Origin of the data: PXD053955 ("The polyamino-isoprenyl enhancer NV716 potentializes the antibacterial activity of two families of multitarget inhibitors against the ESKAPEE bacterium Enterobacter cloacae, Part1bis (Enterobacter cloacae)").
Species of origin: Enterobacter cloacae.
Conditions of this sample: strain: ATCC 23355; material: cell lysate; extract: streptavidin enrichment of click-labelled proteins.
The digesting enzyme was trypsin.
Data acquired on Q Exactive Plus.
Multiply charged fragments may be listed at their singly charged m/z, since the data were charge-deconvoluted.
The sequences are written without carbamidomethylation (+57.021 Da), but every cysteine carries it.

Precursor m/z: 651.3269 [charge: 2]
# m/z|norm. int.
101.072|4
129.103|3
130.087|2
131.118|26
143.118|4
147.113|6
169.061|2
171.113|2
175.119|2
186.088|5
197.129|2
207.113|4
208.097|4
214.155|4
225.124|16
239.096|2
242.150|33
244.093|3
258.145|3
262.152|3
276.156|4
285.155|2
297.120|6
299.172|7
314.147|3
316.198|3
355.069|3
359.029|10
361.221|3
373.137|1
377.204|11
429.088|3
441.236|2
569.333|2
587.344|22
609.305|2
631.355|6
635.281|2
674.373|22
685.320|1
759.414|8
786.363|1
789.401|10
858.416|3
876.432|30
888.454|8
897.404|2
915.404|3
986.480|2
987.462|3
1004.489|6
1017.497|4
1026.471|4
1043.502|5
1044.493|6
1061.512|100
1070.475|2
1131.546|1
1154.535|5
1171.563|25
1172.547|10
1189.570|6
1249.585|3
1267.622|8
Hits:
1. GLNEEQGNVVSR - 90%
Mods: none
Chemical formula: C52H88N18O21
Matched intensity: 9%
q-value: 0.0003
Order not fixed by the main ion series: G1-L2, G7-V9
Peak identities: y7 759.414, y8 888.454, y6 631.355, a2 143.118, y9 1017.497, Q immonium 101.072, y3 361.221, y2 262.152, y1 175.119, b2 171.113, b3 285.155, y10 1131.546